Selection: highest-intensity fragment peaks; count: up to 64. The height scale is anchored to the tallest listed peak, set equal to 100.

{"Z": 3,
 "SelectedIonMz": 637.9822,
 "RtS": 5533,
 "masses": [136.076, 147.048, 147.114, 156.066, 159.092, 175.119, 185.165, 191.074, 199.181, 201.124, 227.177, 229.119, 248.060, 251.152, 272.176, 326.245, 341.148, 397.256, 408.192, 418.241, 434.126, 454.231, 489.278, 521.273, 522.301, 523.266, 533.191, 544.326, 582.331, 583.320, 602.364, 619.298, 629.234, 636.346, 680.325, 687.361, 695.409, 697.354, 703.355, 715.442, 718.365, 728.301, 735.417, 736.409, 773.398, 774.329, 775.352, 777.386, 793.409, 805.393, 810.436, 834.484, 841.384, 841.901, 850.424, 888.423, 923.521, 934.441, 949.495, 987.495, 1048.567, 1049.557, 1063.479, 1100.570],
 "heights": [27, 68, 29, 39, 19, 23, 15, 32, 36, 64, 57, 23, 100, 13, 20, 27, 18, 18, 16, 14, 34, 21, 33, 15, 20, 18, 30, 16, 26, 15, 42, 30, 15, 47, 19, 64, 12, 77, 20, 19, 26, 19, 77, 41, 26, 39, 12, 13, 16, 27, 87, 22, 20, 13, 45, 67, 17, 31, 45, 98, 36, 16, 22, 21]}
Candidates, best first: {"PFYLSQLEESVEEDVK": 0.90}
Modifications: none
Chemical formula: C86H130N18O31
Calculated mass: 1910.9149 Da
Precursor error: +5.1 ppm
Share of listed intensity explained: 11%
Backbone bonds with an ion: 8 of 15
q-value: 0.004
From protein: Receptor-interacting serine/threonine-protein kinase 1 (RIPK1, Q13546)
Protein positions: 287-302
Organism: Homo sapiens
Observed mass: 1910.925 Da
Assignments:
- y1, 147.114
- y5, 619.298
- y6, 718.365
- y7, 805.393
- y8, 934.441
- y9, 1063.479
- b3, 408.192
- b4, 521.273
- imm Y, 136.076

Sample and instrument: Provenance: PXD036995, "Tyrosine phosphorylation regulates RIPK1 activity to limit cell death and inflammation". The sample was sourced from Homo sapiens. Sample details: strain: HEK293T; material: cells; genotype: overexpression of Flag-tagged human RIPK1; treatment: anti-Flag pull-down of Flag-RIPK1; extract: anti-Flag immunoprecipitate, in-gel tryptic digest. Protease used: trypsin. These are HCD spectra acquired on Orbitrap Fusion.